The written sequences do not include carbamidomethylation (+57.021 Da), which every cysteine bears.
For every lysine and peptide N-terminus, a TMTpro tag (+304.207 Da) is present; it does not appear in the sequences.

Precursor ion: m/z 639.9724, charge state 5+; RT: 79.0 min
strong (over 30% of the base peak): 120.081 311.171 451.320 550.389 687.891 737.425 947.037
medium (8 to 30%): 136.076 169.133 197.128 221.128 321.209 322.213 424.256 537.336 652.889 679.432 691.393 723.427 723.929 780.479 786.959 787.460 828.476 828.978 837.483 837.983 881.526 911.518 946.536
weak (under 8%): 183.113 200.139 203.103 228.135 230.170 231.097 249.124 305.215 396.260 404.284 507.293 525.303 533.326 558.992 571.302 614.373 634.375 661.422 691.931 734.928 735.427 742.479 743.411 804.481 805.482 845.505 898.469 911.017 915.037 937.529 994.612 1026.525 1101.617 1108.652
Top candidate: VETGILRPGM[Oxidation]VVTFAPVNITTEVK
ID confidence: 99%
PTMs: oxidation on M10; Elemental formula: C132[13C]14H245N31[15N]4O41S; Share of listed intensity explained: 80%; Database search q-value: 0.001; Protein: Elongation factor 1-alpha 2 (Eef1a2, P62631); Taxon: Mus musculus
Fragment assignments:
- immonium F, 120.08
- PV-CO internal, 169.13
- PV internal, 197.13
- NI-CO internal, 200.14
- TT internal, 203.10
- TF-CO internal, 221.13
- NI internal, 228.14
- ET internal, 231.10
- TF internal, 249.12
- tag ion, 305.22
- PVN internal, 311.17
- b1, 404.28
- PVNI internal, 424.26
- y1, 451.32
- PVNIT internal, 525.30
- b2, 533.33
- b7++, 537.34
- y2, 550.39
- b9++, 614.37
- b3, 634.38
- y9++, 652.89
- y3-H2O, 661.42
- y3, 679.43
- b10++, 687.89
- b4, 691.39
- b11++, 737.43
- y4, 780.48
- b12++, 786.96
- b12++ iso1, 787.46
- b5, 804.48
- b13-H2O++, 828.48
- b13-H2O++ iso1, 828.98
- b13++, 837.48
- b13++ iso1, 837.98
- y5, 881.53
- b14++, 911.02
- b15-H2O++, 937.53
- b15++, 946.54
- b15++ iso1, 947.04
- y6, 994.61
- b18++, 1101.62
- y7, 1108.65

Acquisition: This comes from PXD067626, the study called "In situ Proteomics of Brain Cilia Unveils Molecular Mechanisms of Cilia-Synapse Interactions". The biological source of the sample is Mus musculus. Conditions of this sample: extract: streptavidin-enriched biotinylated proteins; fraction: fraction 10. Proteins were cut into peptides with trypsin. Fragmentation mode: HCD.